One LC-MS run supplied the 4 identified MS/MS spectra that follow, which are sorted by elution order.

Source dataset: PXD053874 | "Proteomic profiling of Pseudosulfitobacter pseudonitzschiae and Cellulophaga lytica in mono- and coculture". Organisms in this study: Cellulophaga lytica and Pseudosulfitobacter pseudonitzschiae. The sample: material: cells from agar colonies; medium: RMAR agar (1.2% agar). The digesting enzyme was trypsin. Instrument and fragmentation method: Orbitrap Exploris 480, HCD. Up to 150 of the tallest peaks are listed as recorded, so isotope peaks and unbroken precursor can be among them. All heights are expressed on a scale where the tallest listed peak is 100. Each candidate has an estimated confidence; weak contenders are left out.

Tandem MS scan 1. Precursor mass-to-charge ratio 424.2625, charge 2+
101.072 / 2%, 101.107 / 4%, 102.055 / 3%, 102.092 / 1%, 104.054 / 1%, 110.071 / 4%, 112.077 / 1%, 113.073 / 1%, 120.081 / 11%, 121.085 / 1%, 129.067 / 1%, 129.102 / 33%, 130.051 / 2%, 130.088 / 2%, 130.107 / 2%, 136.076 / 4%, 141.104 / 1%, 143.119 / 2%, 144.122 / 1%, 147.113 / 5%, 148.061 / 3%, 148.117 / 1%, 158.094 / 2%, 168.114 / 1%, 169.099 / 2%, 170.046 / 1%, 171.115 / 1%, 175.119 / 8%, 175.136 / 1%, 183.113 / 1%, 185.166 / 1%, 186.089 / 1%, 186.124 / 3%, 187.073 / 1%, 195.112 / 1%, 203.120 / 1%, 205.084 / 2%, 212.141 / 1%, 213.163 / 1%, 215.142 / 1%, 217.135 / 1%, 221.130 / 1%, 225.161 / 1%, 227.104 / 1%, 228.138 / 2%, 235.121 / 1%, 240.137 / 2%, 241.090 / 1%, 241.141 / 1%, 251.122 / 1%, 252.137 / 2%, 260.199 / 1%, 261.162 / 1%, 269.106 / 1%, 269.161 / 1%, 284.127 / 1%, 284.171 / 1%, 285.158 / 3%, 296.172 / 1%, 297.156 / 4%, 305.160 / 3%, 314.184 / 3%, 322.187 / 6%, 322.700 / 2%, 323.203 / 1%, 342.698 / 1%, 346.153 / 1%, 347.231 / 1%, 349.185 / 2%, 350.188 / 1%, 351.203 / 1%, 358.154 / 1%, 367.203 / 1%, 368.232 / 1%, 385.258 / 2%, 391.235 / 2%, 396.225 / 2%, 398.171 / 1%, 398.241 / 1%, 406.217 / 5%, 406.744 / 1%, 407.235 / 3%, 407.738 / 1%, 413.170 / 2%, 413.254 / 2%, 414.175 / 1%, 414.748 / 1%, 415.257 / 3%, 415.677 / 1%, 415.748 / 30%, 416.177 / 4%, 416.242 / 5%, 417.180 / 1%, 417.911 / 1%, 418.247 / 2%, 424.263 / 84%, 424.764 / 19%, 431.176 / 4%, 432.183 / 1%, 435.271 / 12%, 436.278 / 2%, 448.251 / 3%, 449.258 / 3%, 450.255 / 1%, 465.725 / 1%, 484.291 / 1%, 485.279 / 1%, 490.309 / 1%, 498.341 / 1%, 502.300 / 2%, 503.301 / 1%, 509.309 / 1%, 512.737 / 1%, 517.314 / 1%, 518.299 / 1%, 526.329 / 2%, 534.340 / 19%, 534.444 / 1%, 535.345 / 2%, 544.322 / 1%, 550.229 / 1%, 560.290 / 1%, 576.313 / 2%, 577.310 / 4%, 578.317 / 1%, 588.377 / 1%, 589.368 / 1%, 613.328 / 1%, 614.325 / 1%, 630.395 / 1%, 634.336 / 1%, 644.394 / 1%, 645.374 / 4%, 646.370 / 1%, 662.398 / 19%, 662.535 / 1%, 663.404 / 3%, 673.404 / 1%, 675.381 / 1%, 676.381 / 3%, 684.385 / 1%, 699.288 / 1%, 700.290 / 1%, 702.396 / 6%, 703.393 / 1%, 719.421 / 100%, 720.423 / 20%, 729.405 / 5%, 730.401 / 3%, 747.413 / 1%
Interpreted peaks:
| m/z | ion |
|---|---|
| 101.072 | imm Q |
| 101.107 | a1 |
| 120.081 | imm F |
| 121.085 | imm F isotope |
| 158.094 | y1-NH3 |
| 168.114 | b2-H2O |
| 169.099 | b2-NH3 |
| 175.119 | y1 |
| 186.089 | int(GQ) |
| 186.124 | b2 |
| 261.162 | int(LF) |
| 285.158 | int(GQV) |
| 296.172 | b3-H2O |
| 297.156 | b3-NH3 |
| 305.160 | y2-NH3 |
| 314.184 | b3 |
| 322.187 | y2 |
| 385.258 | a4 |
| 396.225 | b4-NH3 |
| 398.241 | int(GQVL) |
| 413.254 | b4 |
| 415.257 | precursor-H2O++ |
| 415.748 | precursor-NH3++ |
| 418.247 | y3-NH3 |
| 424.263 | precursor++ |
| 424.764 | precursor++ isotope |
| 435.271 | y3 |
| 436.278 | y3 isotope |
| 509.309 | b5-NH3 |
| 517.314 | y4-NH3 |
| 534.340 | y4 |
| 535.345 | y4 isotope |
| 645.374 | y5-NH3 |
| 662.398 | y5 |
| 663.404 | y5 isotope |
| 673.404 | b6 |
| 702.396 | y6-NH3 |
| 703.393 | y6-NH3 isotope |
| 719.421 | y6 |
| 720.423 | y6 isotope |
Candidate: KGQVLFR
Probability correct: 99%
PTMs: none
Calculated monoisotopic mass: 846.5076 Da
Precursor error: +3.4 ppm
Matched intensity: 67%
Bonds covered: 6 of 6
Species: Cellulophaga lytica

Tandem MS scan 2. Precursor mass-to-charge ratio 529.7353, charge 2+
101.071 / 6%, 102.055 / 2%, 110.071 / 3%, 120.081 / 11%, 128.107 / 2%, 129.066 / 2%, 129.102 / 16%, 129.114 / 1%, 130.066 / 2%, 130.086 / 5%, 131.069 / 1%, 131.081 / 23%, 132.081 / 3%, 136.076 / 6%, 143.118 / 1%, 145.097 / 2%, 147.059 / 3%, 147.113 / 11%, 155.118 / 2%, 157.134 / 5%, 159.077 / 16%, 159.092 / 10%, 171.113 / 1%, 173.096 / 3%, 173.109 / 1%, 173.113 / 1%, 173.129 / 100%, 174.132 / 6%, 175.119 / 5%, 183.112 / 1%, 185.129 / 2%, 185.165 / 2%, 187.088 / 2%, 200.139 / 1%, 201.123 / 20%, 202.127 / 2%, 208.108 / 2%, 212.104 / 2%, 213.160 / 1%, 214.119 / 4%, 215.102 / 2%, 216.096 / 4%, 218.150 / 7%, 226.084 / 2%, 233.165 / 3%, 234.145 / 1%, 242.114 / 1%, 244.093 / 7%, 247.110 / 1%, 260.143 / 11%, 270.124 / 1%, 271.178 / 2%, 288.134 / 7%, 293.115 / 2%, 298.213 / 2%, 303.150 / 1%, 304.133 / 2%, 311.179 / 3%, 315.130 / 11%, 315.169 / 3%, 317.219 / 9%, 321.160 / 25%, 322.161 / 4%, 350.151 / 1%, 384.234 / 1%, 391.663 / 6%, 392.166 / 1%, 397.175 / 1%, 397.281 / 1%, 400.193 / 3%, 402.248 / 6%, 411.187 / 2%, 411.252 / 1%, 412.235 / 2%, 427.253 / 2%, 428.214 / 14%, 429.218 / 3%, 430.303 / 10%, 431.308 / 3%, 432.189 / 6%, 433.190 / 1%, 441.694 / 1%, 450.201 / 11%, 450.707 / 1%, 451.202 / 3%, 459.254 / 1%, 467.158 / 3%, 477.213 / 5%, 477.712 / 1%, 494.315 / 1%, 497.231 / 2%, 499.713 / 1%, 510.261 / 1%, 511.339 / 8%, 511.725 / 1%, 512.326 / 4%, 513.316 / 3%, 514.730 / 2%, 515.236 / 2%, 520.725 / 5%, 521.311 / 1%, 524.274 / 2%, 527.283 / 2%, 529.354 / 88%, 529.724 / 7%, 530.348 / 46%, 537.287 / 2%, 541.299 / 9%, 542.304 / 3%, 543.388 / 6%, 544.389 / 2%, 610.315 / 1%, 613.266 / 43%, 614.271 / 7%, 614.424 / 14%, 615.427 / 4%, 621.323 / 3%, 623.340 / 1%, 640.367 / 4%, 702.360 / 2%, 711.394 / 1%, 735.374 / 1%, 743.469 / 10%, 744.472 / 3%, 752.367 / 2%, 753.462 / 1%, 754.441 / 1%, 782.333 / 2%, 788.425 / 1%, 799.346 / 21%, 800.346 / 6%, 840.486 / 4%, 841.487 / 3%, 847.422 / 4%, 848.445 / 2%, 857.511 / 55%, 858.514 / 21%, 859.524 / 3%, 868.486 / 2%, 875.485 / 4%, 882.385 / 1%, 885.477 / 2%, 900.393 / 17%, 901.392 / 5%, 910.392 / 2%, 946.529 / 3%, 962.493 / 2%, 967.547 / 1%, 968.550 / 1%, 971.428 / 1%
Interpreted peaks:
| m/z | ion |
|---|---|
| 102.055 | imm E |
| 129.102 | y1-H2O |
| 130.086 | y1-NH3 |
| 131.081 | a2 |
| 136.076 | imm Y |
| 147.113 | y1 |
| 159.077 | b2 |
| 159.092 | imm W |
| 242.114 | b3-H2O |
| 303.150 | y2-H2O |
| 304.133 | y2-NH3 |
| 321.160 | y2 |
| 322.161 | y2 isotope |
| 391.663 | y5-NH3++ |
| 392.166 | y5-NH3++ isotope |
| 432.189 | y3-H2O |
| 433.190 | y3-H2O isotope |
| 441.694 | y6-H2O++ |
| 450.201 | y3 |
| 451.202 | y3 isotope |
| 467.158 | int(YEC[+71.0371]) |
| 477.213 | y7-H2O++ |
| 477.712 | y7-H2O++ isotope |
| 520.725 | precursor-H2O++ |
| 613.266 | y4 |
| 614.271 | y4 isotope |
| 799.346 | y5 |
| 800.346 | y5 isotope |
| 882.385 | y6-H2O |
| 900.393 | y6 |
| 901.392 | y6 isotope |
| 971.428 | y7 |
Candidate: SATWYEC[+71.0371]K
Probability correct: 90%
Species: Cellulophaga lytica
Probably co-isolated: TVNEAIIVAK [z=2] - b2 201.123, y2 218.150, b3 315.169, y3 317.219, y4 430.303, y5 543.388, y6 614.424, y7 743.469, b8 840.486, y8 857.511

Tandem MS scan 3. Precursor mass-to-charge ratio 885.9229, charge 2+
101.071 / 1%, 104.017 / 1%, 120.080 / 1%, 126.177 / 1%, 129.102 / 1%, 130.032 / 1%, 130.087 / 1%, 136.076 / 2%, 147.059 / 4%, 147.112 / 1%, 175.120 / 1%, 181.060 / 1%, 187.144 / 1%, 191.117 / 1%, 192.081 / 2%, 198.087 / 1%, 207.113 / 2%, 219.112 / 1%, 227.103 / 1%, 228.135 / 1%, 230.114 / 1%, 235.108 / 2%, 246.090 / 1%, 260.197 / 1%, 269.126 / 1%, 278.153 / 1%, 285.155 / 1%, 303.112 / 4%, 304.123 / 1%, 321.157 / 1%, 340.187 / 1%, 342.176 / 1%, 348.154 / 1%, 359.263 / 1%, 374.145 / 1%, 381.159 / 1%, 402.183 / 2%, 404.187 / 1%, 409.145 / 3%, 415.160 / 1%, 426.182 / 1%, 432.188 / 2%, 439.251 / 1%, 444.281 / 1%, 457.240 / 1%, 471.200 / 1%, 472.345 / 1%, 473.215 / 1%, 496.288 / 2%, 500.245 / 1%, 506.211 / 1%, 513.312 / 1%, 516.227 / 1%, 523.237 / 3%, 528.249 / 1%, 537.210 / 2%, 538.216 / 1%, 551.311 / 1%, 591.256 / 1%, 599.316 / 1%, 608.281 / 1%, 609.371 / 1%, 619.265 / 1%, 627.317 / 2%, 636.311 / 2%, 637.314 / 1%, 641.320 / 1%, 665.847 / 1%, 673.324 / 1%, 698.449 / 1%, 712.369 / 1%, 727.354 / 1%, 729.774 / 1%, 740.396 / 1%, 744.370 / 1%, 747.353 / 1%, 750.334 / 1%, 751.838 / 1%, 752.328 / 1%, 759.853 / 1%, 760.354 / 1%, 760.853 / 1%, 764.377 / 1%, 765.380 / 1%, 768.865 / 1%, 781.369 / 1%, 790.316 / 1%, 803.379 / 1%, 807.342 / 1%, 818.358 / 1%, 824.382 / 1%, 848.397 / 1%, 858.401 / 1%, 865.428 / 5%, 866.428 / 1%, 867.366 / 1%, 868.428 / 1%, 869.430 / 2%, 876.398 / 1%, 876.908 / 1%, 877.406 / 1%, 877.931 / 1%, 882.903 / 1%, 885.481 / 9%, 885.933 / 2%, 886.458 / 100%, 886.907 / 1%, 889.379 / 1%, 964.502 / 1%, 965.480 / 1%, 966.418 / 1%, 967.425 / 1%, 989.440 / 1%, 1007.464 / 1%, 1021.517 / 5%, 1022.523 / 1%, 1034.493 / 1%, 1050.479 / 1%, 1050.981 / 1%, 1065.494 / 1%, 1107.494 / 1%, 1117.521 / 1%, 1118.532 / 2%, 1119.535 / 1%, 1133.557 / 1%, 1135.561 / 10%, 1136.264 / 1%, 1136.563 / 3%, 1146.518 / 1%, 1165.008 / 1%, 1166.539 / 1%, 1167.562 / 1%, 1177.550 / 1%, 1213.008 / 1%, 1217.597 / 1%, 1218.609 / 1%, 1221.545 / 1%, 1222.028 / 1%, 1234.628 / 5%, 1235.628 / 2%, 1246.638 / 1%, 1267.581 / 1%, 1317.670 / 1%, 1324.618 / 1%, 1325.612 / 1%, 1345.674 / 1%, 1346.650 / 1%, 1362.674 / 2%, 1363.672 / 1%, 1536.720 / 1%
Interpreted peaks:
| m/z | ion |
|---|---|
| 101.071 | imm Q |
| 129.102 | y1-H2O |
| 130.087 | y1-NH3 |
| 136.076 | imm Y |
| 147.112 | y1 |
| 207.113 | a2 |
| 228.135 | int(QV) |
| 230.114 | int(TQ) |
| 235.108 | b2 |
| 246.090 | int(AC[+71.0371]) |
| 278.153 | y2 |
| 303.112 | int(C[+71.0371]Q) |
| 342.176 | int(QVN) |
| 381.159 | a3 |
| 402.183 | int(C[+71.0371]QV) |
| 457.240 | int(TQLN) |
| 473.215 | int(AC[+71.0371]QV) |
| 506.211 | y4-NH3 |
| 516.227 | int(C[+71.0371]QVN) |
| 523.237 | y4 |
| 537.210 | b4 |
| 538.216 | b4 isotope |
| 619.265 | b5-NH3 |
| 636.311 | y5 |
| 637.314 | y5 isotope |
| 673.324 | y12-NH3++ |
| 747.353 | y6-NH3 |
| 750.334 | b6 |
| 759.853 | y13-H2O++ |
| 760.354 | y13-NH3++ |
| 760.853 | y13-NH3++ isotope |
| 764.377 | y6 |
| 765.380 | y6 isotope |
| 768.865 | y13++ |
| 790.316 | b7-NH3 |
| 807.342 | b7 |
| 848.397 | y7-NH3 |
| 865.428 | y7 |
| 866.428 | y7 isotope |
| 876.908 | precursor-H2O++ |
| 877.406 | precursor-H2O++ isotope |
| 889.379 | b8-NH3 |
| 964.502 | y8 |
| 989.440 | b9-H2O |
| 1007.464 | b9 |
| 1021.517 | y9 |
| 1022.523 | y9 isotope |
| 1117.521 | b10-H2O |
| 1118.532 | y10-NH3 |
| 1119.535 | y10-NH3 isotope |
| 1135.561 | y10 |
| 1136.563 | y10 isotope |
| 1217.597 | y11-NH3 |
| 1218.609 | y11-NH3 isotope |
| 1234.628 | y11 |
| 1235.628 | y11 isotope |
| 1345.674 | y12-NH3 |
| 1362.674 | y12 |
| 1363.672 | y12 isotope |
| 1536.720 | y13 |
Candidate: YAC[+71.0371]QVNGVTQLNMMK
Probability correct: 90%
Species: Cellulophaga lytica

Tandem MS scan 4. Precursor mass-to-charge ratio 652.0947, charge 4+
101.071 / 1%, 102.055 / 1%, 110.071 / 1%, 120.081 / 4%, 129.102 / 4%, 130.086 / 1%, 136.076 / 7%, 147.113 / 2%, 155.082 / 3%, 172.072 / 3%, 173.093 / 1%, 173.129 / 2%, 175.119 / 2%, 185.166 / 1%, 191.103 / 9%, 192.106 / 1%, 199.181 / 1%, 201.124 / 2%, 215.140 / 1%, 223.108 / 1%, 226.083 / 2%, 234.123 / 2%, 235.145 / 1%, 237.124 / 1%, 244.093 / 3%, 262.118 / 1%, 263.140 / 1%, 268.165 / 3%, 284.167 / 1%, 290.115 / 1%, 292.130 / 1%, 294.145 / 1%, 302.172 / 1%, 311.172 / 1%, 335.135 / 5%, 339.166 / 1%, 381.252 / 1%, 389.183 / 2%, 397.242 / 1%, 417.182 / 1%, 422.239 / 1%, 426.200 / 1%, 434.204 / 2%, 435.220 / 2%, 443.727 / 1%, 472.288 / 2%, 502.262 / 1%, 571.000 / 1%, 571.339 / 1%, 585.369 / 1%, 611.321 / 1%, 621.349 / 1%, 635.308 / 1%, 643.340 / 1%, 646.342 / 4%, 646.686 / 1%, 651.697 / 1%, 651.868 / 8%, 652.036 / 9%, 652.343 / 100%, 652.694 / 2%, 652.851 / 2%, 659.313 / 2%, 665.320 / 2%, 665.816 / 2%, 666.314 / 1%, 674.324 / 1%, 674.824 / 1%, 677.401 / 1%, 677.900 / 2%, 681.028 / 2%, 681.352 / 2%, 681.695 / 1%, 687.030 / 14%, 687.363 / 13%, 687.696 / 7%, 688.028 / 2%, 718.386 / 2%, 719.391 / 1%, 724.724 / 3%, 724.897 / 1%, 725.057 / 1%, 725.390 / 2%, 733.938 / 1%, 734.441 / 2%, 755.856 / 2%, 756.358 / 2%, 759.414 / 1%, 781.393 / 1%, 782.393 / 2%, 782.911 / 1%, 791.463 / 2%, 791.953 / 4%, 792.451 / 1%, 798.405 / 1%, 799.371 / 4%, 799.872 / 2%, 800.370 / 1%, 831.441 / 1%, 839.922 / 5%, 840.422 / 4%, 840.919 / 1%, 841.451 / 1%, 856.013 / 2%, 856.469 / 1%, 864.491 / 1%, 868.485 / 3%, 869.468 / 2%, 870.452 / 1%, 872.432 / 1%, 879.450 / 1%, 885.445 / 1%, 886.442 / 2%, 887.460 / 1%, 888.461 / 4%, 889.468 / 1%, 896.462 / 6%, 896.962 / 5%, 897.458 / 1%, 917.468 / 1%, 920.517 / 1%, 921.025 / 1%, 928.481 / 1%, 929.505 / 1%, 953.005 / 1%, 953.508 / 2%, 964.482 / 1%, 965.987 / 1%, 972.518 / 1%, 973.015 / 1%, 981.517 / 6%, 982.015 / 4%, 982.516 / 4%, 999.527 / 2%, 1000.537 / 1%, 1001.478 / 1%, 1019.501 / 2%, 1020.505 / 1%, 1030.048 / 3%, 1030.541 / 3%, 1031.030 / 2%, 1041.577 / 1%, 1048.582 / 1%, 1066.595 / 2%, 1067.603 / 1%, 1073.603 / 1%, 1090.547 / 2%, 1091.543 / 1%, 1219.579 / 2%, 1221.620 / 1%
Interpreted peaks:
| m/z | ion |
|---|---|
| 101.071 | imm Q |
| 102.055 | imm E |
| 110.071 | imm H |
| 120.081 | imm F |
| 129.102 | y1-H2O |
| 130.086 | y1-NH3 |
| 136.076 | imm Y |
| 147.113 | y1 |
| 172.072 | b2 |
| 268.165 | int(LPG) |
| 284.167 | y2 |
| 335.135 | b3 |
| 381.252 | int(LPGI) |
| 417.182 | b4-NH3 |
| 434.204 | b4 |
| 611.321 | y10++ |
| 687.030 | y18+++ |
| 687.363 | y18+++ isotope |
| 687.696 | y18+++ 2nd isotope |
| 688.028 | y18+++ 3rd isotope |
| 724.724 | y19+++ |
| 724.897 | y12++ |
| 725.057 | y19+++ isotope |
| 725.390 | y19+++ 2nd isotope |
| 839.922 | y14++ |
| 840.422 | y14++ isotope |
| 840.919 | y14++ 2nd isotope |
| 887.460 | y15-H2O++ |
| 896.462 | y15++ |
| 896.962 | y15++ isotope |
| 897.458 | y15++ 2nd isotope |
| 953.005 | y16++ |
| 953.508 | y16++ isotope |
| 972.518 | y17-H2O++ |
| 973.015 | y17-H2O++ isotope |
| 981.517 | y17++ |
| 982.015 | y17++ isotope |
| 982.516 | y17++ 2nd isotope |
| 1030.048 | y18++ |
| 1030.541 | y18++ isotope |
| 1066.595 | y9-H2O |
| 1067.603 | y9-H2O isotope |
| 1221.620 | b22-NH3++ |
Candidate: GNYVLPGIIDDQVHFREPGLTHK
Probability correct: 99%
PTMs: none
Calculated monoisotopic mass: 2604.3449 Da
Precursor error: +1.8 ppm
Matched intensity: 33%
Bonds covered: 12 of 22
Species: Cellulophaga lytica